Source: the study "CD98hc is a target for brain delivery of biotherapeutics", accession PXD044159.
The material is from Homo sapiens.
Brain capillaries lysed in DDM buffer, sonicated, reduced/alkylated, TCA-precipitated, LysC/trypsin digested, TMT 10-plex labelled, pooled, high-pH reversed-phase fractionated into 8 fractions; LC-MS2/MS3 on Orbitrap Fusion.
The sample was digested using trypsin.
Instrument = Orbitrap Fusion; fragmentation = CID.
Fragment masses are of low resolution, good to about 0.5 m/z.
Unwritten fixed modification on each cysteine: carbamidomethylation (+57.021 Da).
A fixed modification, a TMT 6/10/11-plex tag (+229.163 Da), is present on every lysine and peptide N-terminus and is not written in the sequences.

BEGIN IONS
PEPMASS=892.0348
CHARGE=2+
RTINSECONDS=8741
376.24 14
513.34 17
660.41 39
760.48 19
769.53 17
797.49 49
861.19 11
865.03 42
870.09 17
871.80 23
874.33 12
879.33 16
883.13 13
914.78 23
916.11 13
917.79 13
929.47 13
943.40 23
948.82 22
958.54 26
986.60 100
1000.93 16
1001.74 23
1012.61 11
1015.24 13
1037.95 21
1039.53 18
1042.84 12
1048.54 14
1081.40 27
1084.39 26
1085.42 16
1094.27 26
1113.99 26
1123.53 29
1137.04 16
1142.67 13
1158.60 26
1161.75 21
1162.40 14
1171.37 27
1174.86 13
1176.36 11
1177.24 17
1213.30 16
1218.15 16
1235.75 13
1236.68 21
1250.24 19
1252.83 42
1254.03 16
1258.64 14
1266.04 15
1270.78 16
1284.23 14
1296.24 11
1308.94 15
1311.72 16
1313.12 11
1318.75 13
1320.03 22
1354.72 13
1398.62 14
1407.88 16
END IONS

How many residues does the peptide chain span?
Number of residues: 11.

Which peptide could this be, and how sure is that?
GLLFHPEWVVK
Estimated probability: 0.99
Other candidates: none close

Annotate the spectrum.
986.60: y(6); 797.49: b(5); 660.41: b(4); 1123.53: y(7); 760.48: y(4); 769.53: a(5); 513.34: b(3); 1270.78: y(8); 1407.88: b(10); 376.24: y(1); 883.13: prec-H2O 2+

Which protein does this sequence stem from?
Transportin-2 (TNPO2, O14787), residues 401 to 411.

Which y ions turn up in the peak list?
y1, y4, y6, y7 and y8.